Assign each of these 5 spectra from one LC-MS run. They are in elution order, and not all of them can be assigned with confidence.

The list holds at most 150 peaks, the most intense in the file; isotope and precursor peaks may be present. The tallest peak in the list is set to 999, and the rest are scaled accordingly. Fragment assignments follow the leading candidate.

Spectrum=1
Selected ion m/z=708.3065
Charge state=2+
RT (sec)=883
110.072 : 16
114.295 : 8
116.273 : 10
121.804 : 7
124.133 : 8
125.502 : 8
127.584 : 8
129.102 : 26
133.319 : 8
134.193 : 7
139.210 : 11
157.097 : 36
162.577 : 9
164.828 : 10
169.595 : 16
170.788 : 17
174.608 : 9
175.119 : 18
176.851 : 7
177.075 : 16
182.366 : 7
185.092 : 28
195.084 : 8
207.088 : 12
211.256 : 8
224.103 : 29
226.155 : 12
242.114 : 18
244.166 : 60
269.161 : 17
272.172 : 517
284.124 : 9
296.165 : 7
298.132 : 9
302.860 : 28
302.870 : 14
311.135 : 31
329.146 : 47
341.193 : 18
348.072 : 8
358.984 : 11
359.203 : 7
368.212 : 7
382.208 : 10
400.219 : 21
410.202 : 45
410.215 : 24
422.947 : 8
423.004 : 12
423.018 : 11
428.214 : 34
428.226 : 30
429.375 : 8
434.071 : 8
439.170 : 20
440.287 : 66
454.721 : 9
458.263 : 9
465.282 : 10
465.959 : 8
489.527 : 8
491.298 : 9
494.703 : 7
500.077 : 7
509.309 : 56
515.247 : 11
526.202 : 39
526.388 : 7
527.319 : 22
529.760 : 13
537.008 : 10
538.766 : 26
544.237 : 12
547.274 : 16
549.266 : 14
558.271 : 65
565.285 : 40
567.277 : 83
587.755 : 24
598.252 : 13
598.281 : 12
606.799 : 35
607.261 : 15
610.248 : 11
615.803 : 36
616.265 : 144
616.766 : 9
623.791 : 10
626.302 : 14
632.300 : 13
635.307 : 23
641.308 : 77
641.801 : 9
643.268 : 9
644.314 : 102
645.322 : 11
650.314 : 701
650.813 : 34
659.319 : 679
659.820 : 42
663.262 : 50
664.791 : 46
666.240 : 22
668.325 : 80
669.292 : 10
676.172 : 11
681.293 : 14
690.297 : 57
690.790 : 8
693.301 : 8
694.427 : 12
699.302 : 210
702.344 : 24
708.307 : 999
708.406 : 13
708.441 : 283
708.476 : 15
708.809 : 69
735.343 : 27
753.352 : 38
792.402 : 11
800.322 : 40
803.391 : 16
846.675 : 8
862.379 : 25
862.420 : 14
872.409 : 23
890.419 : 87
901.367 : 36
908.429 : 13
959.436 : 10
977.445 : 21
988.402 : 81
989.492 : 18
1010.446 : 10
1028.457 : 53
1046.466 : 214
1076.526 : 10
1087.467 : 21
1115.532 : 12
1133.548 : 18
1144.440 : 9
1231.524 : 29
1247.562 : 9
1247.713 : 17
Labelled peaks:
mz,ion
175.12,y1
272.17,y2
439.17,y3
526.20,y4
663.26,y5
800.32,y6
901.37,y7
988.40,y8
494.70,y8 2+
1087.47,y9
544.24,y9 2+
587.76,y10 2+
1231.52,y11
616.27,y11 2+
664.79,y12 2+
185.09,b2
242.11,b3
329.15,b4
428.21,b5
515.25,b6
753.35,b8
890.42,b9
977.45,b10
1144.44,b11
341.19,y3-H3PO4
428.23,y4-H3PO4
565.29,y5-H3PO4
702.34,y6-H3PO4
803.39,y7-H3PO4
989.49,y9-H3PO4
1076.53,y10-H3PO4
538.77,y10-H3PO4 2+
1133.55,y11-H3PO4
567.28,y11-H3PO4 2+
607.26,y11-H2O 2+
615.80,y12-H3PO4 2+
224.10,b3-H2O
311.14,b4-H2O
410.20,b5-H2O
598.28,b7-H2O
735.34,b8-H2O
872.41,b9-H2O
959.44,b10-H2O
1046.47,b11-H3PO4
157.10,a2
400.22,a5
862.42,a9
659.32,p-H3PO4 2+
699.30,p-H2O 2+
708.31,p 2+
110.07,immonium H
616.77,y11 2+ iso1
659.82,p-H3PO4 2+ iso1
Leading candidate: SPGSVSTHHSS(ph)PR 99%

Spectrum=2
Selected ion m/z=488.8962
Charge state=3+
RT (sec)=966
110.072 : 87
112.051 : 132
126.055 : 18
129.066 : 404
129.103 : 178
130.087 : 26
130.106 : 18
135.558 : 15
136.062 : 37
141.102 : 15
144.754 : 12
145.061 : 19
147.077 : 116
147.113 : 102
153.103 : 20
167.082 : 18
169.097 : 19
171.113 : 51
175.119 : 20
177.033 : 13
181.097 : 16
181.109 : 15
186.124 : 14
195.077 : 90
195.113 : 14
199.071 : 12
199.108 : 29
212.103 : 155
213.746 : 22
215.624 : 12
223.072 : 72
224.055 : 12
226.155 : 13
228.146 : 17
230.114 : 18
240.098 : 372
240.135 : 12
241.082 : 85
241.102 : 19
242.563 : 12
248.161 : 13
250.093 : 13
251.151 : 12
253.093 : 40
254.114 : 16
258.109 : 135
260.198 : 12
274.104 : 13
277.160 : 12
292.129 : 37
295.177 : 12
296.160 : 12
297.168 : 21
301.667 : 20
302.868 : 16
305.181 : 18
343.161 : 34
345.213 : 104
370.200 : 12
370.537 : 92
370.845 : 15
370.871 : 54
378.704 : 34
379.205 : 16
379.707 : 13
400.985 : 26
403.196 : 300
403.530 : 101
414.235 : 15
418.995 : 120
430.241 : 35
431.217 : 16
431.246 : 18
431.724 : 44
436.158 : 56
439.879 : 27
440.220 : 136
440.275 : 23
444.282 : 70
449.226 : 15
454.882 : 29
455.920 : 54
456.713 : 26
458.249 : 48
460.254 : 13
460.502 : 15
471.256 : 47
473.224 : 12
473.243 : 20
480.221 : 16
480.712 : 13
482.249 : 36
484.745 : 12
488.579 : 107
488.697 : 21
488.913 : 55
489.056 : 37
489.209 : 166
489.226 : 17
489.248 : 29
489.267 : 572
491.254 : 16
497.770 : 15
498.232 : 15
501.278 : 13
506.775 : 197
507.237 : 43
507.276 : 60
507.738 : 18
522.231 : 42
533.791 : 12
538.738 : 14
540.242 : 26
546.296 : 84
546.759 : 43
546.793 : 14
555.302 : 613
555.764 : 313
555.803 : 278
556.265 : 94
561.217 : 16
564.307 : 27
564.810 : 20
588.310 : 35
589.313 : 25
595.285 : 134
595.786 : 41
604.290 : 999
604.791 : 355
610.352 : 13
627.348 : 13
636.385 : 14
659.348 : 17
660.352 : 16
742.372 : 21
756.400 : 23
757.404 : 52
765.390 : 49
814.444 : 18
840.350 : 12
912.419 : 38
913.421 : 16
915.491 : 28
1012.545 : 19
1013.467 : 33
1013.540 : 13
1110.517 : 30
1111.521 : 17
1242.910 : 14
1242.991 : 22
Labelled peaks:
mz,ion
147.11,y1
248.16,y2
345.21,y3
912.42,y8
456.71,y8 2+
1013.47,y9
507.24,y9 2+
1110.52,y10
555.76,y10 2+
370.85,y10 3+
604.29,y11 2+
403.20,y11 3+
258.11,b2
129.10,y1-H2O
130.09,y1-NH3
414.24,y4-H3PO4
814.44,y8-H3PO4
915.49,y9-H3PO4
458.25,y9-H3PO4 2+
498.23,y9-H2O 2+
1012.55,y10-H3PO4
506.78,y10-H3PO4 2+
546.76,y10-H2O 2+
555.30,y11-H3PO4 2+
595.29,y11-H2O 2+
240.10,b2-H2O
241.08,b2-NH3
230.11,a2
145.06,SG internal
171.11,PT-CO internal
181.10,PT-H2O internal
186.12,GK internal
195.11,PP internal
199.11,PT internal
296.16,PPT internal
343.16,PTSG internal
471.26,PTSGK internal
130.11,y1-H2O iso1
241.10,b2-H2O iso1
403.53,y11 3+ iso1
507.28,y10-H3PO4 2+ iso1
507.74,y9 2+ iso1
555.80,y11-H3PO4 2+ iso1
556.27,y10 2+ iso1
595.79,y11-H2O 2+ iso1
604.79,y11 2+ iso1
913.42,y8 iso1
1013.54,y10-H3PO4 iso1
1111.52,y10 iso1
Leading candidate: EQPPTSGKQS(ph)PTK 95%; or EQPPTS(ph)GKQSPTK 5%

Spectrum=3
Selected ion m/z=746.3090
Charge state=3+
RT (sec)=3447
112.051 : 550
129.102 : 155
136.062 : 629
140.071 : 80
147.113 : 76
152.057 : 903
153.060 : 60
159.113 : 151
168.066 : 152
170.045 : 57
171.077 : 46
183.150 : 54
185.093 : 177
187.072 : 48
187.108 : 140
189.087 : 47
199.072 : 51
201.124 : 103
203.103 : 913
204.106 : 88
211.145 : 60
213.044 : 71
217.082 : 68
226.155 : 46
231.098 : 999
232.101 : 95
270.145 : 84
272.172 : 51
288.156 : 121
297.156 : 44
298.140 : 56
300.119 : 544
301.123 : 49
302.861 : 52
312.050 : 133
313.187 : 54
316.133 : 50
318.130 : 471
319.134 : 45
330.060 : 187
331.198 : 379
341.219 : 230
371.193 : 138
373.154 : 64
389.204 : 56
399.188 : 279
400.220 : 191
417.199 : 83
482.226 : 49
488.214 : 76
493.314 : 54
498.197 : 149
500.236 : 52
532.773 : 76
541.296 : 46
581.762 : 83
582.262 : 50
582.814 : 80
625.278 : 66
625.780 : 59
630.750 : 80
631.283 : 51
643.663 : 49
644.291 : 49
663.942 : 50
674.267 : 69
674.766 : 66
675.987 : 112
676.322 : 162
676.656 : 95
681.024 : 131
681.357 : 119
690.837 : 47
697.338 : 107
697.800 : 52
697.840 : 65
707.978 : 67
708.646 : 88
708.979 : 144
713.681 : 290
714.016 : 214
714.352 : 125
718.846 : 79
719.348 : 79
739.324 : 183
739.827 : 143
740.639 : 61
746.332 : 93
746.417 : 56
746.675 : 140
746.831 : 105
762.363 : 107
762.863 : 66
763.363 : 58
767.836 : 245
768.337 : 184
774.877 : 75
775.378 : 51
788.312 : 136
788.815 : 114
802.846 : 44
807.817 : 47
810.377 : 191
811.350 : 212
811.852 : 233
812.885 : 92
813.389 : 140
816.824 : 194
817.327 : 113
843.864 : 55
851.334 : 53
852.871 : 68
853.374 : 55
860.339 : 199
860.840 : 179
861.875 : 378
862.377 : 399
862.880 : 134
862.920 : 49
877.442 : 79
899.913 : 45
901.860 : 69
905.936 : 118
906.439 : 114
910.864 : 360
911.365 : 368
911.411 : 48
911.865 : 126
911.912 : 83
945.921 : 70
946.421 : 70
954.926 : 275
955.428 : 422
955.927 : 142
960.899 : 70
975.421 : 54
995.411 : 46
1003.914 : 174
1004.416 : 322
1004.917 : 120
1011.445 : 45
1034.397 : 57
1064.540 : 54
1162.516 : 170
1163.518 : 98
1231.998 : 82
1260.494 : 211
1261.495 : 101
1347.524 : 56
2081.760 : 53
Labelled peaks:
mz,ion
147.11,y1
331.20,y3
498.20,y4
810.38,y7
1034.40,y9
1260.49,y11
630.75,y11 2+
1347.52,y12
674.27,y12 2+
788.31,y14 2+
816.82,y15 2+
860.34,y16 2+
910.86,y17 2+
1003.91,y19 2+
231.10,b2
318.13,b3
417.20,b4
129.10,y1-H2O
313.19,y3-H2O
400.22,y4-H3PO4
1162.52,y11-H3PO4
581.76,y11-H3PO4 2+
625.28,y12-H3PO4 2+
739.32,y14-H3PO4 2+
767.84,y15-H3PO4 2+
807.82,y15-H2O 2+
811.35,y16-H3PO4 2+
851.33,y16-H2O 2+
861.88,y17-H3PO4 2+
901.86,y17-H2O 2+
911.41,y18-H3PO4 2+
954.93,y19-H3PO4 2+
300.12,b3-H2O
399.19,b4-H2O
500.24,b5-H2O
644.29,b7-H2O
203.10,a2
389.20,a4
740.64,p-NH3 3+
159.11,SV-CO internal
171.08,TS-H2O internal
185.09,SP internal
187.07,EG internal
187.11,SV internal
189.09,TS internal
199.07,ES-H2O internal
201.12,VT internal
217.08,ES internal
270.15,SVT-H2O internal
288.16,SVT internal
316.13,PMS internal
373.15,SGPM internal
204.11,a2 iso1
232.10,b2 iso1
301.12,b3-H2O iso1
319.13,b3 iso1
582.26,y11-H3PO4 2+ iso1
625.78,y12-H3PO4 2+ iso1
674.77,y12 2+ iso1
739.83,y14-H3PO4 2+ iso1
768.34,y15-H3PO4 2+ iso1
788.82,y14 2+ iso1
811.85,y16-H3PO4 2+ iso1
817.33,y15 2+ iso1
860.84,y16 2+ iso1
862.38,y17-H3PO4 2+ iso1
862.88,y17-H3PO4 2+ iso2
911.37,y17 2+ iso1
911.87,y17 2+ iso2
911.91,y18-H3PO4 2+ iso1
955.43,y19-H3PO4 2+ iso1
955.93,y19-H3PO4 2+ iso2
1004.42,y19 2+ iso1
1004.92,y19 2+ iso2
1163.52,y11-H3PO4 iso1
1261.50,y11 iso1
Leading candidate: TESVTSGPMSPEGS(ph)PSKS(ph)PSK 95%

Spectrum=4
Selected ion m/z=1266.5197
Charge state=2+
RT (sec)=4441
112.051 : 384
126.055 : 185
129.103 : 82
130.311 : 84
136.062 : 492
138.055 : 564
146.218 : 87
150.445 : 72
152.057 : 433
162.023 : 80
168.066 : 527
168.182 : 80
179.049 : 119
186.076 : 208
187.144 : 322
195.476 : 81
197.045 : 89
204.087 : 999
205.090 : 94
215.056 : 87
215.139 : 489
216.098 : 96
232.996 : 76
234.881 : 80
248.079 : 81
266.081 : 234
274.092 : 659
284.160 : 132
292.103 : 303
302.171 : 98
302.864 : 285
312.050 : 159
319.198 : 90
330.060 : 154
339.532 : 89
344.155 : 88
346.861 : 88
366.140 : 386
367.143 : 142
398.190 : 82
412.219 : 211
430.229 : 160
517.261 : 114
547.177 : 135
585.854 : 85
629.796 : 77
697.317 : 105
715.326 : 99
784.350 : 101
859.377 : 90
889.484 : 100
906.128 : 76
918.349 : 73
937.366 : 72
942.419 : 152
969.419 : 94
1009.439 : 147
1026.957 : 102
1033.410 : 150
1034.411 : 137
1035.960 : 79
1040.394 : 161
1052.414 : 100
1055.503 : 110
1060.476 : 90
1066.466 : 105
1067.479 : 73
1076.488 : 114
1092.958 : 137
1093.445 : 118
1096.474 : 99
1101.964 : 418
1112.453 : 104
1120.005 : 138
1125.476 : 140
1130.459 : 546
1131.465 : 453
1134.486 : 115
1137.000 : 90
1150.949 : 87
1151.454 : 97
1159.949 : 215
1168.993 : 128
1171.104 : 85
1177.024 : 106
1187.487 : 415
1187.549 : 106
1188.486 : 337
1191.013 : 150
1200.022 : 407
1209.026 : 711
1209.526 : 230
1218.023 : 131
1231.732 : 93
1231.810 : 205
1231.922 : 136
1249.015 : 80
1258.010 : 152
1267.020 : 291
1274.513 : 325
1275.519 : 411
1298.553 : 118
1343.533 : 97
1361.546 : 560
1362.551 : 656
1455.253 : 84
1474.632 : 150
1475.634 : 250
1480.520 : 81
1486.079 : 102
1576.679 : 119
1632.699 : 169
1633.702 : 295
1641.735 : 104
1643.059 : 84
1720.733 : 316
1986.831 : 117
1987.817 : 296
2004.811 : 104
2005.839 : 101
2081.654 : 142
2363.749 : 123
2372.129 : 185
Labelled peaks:
mz,ion
179.05,y1
266.08,y2
1033.41,y9
1130.46,y10
1187.49,y11
1274.51,y12
1361.55,y13
1474.63,y14
1632.70,y16
215.14,b2
302.17,b3
430.23,b4
517.26,b5
918.35,y8-H2O
1066.47,y10-CH4SO
1112.45,y10-H2O
1343.53,y13-H2O
2004.81,y20-H3PO4
284.16,b3-H2O
412.22,b4-H2O
715.33,b7-H3PO4
859.38,b9-H3PO4
1040.39,b10-H2O
1125.48,b22-NH3 2+
1168.99,b23-NH3 2+
187.14,a2
1258.01,p-NH3 2+
1034.41,y9 iso1
1131.47,y10 iso1
1188.49,y11 iso1
1275.52,y12 iso1
1362.55,y13 iso1
1475.63,y14 iso1
1633.70,y16 iso1
Leading candidate: TLSQSS(ph)ESGTLSSGPPGHTM(ox)EVSC(cam) 60%; or TLSQSSES(ph)GTLSSGPPGHTM(ox)EVSC(cam) 35%

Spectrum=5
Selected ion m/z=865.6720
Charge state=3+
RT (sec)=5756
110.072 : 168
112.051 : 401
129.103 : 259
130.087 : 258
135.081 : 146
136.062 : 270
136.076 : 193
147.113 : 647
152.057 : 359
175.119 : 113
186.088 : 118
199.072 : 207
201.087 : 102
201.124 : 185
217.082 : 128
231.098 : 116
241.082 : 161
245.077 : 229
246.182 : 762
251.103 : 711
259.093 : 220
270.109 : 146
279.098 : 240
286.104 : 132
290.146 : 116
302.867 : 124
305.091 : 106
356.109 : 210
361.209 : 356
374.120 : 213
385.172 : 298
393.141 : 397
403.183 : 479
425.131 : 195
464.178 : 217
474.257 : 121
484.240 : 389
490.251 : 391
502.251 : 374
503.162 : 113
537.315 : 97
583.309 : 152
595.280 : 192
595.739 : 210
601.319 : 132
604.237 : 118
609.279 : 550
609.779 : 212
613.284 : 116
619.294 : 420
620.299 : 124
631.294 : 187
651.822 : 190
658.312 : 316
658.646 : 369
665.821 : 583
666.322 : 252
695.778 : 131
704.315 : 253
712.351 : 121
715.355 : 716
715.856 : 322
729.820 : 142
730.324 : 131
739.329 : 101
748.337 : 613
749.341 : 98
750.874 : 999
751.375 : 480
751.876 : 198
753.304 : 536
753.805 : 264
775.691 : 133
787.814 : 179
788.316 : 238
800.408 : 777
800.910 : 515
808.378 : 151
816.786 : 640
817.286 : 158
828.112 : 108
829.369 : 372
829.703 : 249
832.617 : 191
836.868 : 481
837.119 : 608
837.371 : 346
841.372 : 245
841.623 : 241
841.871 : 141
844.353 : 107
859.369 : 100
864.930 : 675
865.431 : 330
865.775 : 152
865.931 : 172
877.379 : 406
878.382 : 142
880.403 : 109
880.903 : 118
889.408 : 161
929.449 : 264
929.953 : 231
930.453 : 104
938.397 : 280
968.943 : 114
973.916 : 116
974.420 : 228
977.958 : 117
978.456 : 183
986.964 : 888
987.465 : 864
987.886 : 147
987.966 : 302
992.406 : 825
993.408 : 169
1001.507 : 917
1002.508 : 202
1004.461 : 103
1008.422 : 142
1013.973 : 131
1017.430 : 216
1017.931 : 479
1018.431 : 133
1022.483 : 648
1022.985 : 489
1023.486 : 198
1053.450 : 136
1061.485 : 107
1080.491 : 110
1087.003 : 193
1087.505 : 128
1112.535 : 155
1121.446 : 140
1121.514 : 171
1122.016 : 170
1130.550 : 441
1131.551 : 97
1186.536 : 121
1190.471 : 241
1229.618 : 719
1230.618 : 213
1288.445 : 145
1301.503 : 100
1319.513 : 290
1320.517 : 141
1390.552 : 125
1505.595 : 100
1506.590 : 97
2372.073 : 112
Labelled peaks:
mz,ion
175.12,y1
537.32,y4
1505.60,y12
753.30,y12 2+
279.10,b2
393.14,b3
464.18,b4
695.78,y11-H2O 2+
704.32,y12-H3PO4 2+
787.81,y13-H3PO4 2+
844.35,y14-H3PO4 2+
938.40,y16-H3PO4 2+
973.92,y17-H3PO4 2+
1017.43,y18-H3PO4 2+
604.24,b6-H2O
251.10,a2
136.08,immonium Y
753.81,y12 2+ iso1
788.32,y13-H3PO4 2+ iso1
974.42,y17-H3PO4 2+ iso1
1017.93,y18-H3PO4 2+ iso1
1018.43,y18-H3PO4 2+ iso2
1506.59,y12 iso1
Leading candidate: DYNASASTIS(ph)PPSS(ph)M(ox)EEDKFSR 40%; or DYNASASTIS(ph)PPS(ph)SM(ox)EEDKFSR 30%; or DYNASASTIS(ph)PPSSM(ox)EEDKFS(ph)R 15%

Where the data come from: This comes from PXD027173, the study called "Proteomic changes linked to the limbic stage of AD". Species: Homo sapiens. Conditions of this sample: material: brain tissue, entorhinal cortex; clinical group: Alzheimer's disease (Braak stage III-IV); extract: Fe(III)-IMAC phosphopeptide enrichment. The proteins had been digested by trypsin. Measured on Q Exactive HF (HCD).